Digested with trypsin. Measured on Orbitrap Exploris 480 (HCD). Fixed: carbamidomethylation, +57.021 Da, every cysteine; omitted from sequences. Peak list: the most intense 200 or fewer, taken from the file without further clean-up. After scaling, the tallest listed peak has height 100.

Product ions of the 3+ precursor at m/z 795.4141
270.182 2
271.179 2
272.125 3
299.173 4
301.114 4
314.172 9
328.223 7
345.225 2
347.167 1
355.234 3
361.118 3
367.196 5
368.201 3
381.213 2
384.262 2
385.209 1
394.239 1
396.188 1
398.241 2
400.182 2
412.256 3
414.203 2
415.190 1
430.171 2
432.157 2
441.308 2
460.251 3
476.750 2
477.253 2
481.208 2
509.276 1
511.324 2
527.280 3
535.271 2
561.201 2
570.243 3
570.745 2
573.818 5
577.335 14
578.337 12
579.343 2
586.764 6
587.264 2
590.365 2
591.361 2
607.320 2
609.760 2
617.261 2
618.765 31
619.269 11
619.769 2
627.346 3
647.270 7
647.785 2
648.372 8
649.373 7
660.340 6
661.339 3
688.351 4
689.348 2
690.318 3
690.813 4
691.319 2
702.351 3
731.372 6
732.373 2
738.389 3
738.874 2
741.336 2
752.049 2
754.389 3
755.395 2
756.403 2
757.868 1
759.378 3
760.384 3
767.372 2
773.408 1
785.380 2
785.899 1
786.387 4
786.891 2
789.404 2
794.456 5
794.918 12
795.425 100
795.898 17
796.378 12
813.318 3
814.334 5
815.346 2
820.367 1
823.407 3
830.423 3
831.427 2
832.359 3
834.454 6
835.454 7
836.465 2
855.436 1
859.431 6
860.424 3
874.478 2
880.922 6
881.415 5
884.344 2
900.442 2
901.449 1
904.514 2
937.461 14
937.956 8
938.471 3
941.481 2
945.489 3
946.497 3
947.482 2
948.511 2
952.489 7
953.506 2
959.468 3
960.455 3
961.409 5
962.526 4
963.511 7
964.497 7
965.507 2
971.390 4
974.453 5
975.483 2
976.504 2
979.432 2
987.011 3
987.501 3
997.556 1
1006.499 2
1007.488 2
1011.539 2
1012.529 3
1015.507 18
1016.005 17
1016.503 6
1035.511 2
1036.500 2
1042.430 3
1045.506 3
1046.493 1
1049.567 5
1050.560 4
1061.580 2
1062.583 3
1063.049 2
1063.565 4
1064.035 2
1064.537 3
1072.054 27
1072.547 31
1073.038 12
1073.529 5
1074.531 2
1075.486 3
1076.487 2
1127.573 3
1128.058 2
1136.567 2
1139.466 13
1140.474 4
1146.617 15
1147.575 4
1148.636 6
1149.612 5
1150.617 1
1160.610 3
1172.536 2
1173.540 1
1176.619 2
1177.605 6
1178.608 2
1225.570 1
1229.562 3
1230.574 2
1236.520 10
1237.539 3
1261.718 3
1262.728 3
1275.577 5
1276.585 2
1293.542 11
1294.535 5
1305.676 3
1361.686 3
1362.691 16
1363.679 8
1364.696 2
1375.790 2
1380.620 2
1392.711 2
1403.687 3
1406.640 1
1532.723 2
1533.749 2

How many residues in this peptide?
Length: 22 residues.

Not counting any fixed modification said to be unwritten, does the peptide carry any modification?
No, there is none to report.

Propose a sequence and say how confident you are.
IQLGVLDLEKETADQAAEDVAR
Est. probability: 99%

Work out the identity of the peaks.
y3 at 345.23; y4 at 460.25; y6 at 660.34; y7 at 731.37; y8 at 859.43; y9 at 974.45; y10 at 1045.51; y12 at 1275.58; y13 at 1403.69; y13^2 at 702.35; y14 at 1532.72; y15^2 at 823.41; y16^2 at 880.92; y17^2 at 937.46; y18^2 at 987.01; y19^2 at 1015.51; y20^2 at 1072.05; b3 at 355.23; b4 at 412.26; b5 at 511.32; y14-H2O^2 at 757.87; y19-H2O^2 at 1006.50; y20-H2O^2 at 1063.05; y21-NH3^2 at 1127.57; b4-H2O at 394.24; a4 at 384.26; precursor-H2O^3 at 789.40; internal LGV at 270.18; internal AAE at 272.13; internal QLG at 299.17; internal GVLD at 385.21; internal QLGV at 398.24; internal QAAE at 400.18; y6+i at 661.34; y7+i at 732.37; y16^2+i at 881.42; y17^2+i at 937.96; y19^2+i at 1016.01; y19^2+2i at 1016.50; y20^2+i at 1072.55; y12+i at 1276.59
Another precursor seems to contribute: ACEAEGLTFIGPPASAM(ox)DSMGEK (3+, m/z 795.68): b3 at 361.12; b4 at 432.16; b5 at 561.20; y7 at 813.32; b8 at 832.36; y9 at 971.39; y12 at 1236.52; y13 at 1293.54; y14 at 1406.64